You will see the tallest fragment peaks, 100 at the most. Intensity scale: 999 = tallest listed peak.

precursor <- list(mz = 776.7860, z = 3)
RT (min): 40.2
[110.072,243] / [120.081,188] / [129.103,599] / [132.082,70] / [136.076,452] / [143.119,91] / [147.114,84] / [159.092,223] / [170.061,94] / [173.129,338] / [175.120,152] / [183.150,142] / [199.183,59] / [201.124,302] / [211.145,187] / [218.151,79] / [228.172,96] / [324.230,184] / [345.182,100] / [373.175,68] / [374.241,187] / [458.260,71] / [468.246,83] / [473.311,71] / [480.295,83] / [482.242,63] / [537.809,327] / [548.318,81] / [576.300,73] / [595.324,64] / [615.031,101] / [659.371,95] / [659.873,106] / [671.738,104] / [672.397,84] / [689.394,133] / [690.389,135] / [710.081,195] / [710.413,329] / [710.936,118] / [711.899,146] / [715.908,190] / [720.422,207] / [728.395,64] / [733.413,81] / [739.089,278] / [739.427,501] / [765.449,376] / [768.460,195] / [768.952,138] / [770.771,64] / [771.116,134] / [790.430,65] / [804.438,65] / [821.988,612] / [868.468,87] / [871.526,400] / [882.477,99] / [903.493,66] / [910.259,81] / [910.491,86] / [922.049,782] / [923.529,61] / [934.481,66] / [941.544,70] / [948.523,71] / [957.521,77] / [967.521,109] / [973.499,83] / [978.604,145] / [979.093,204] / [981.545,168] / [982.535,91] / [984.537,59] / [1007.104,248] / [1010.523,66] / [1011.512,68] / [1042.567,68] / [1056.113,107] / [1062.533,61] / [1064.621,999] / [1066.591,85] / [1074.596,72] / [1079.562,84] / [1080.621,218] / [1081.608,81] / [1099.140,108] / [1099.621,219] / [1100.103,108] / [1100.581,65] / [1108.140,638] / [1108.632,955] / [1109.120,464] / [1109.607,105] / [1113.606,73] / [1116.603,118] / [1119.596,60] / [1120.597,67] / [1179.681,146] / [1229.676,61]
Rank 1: LSN(+0.98)GLTVLVLKDDRFPLASLR
Match confidence: 99%
Also possible: none found
Modifications: deamidation on N3
Calculated monoisotopic mass: 2327.3213 Da
Precursor error: +6.4 ppm
Share of listed intensity explained: 52%
Bond coverage: 14 of 20
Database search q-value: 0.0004
Observed mass: 2327.336 Da
Residues the ladder does not order: R14-L20
Explained peaks: y1 175.120, y8++ 480.295, y9++ 537.809, y10++ 595.324, y11++ 659.371, y12++ 715.908, y13++ 765.449, y14++ 821.988, y15++ 871.526, y16++ 922.049, y17++ 978.604, y18++ 1007.104, y18+++ 671.738, y19++ 1064.621, y19+++ 710.081, y20++ 1108.140, y20+++ 739.089, b2 201.124, b4 373.175, y19-NH3++ 1056.113, y20-H2O++ 1099.140, y20-NH3++ 1099.621, b5-H2O 468.246, a2 173.129, precursor-H2O+++ 770.771, precursor-NH3+++ 771.116, immonium F 120.081, y11++ 13C 659.873, y19+++ 13C 710.413, y20+++ 13C 739.427, y20++ 13C 1108.632

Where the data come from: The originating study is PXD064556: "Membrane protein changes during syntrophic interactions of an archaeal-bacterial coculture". The study's record names Nitratidesulfovibrio vulgaris str. Hildenborough and Methanococcus maripaludis S2. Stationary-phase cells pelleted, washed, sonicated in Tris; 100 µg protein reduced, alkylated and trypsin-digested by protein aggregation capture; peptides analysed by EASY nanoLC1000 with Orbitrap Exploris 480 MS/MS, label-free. Sample details: material: whole cells; medium: CCMA medium, anaerobic, 37 °C; time: stationary phase. Protein cleavage by trypsin. Tandem mass spectra were obtained on Orbitrap Exploris 480 by means of HCD fragmentation.